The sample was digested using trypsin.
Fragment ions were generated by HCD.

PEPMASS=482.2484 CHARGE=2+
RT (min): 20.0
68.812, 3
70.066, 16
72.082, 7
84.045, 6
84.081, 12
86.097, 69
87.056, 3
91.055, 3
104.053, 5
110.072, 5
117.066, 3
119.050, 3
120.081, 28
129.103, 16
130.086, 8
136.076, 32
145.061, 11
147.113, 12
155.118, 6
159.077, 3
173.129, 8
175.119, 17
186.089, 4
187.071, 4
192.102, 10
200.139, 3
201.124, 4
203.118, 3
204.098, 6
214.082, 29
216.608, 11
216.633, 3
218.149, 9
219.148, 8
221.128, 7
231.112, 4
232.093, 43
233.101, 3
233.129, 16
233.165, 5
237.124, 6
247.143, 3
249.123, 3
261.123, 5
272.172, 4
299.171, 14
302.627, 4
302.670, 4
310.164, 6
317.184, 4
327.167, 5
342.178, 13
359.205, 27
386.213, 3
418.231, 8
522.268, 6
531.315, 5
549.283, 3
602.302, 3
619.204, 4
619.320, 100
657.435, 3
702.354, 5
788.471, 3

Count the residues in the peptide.
Peptide length = 9 residues.

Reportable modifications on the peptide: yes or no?
No modifications to list.

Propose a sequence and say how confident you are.
SGSLPYPSR - 99%

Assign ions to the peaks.
70.066: imm. P; 86.097: imm. L/I; 117.066: a2; 136.076: imm. Y; 145.061: b2; 173.129: internal-SL-CO; 175.119: y1; 201.124: internal-SL; 204.098: a3; 214.082: b3-H2O; 232.093: b3; 233.129: internal-PY-CO; 261.123: internal-PY; 310.164: y5++; 327.167: b4-H2O; 342.178: y3-NH3; 359.205: y3; 522.268: y4; 619.320: y5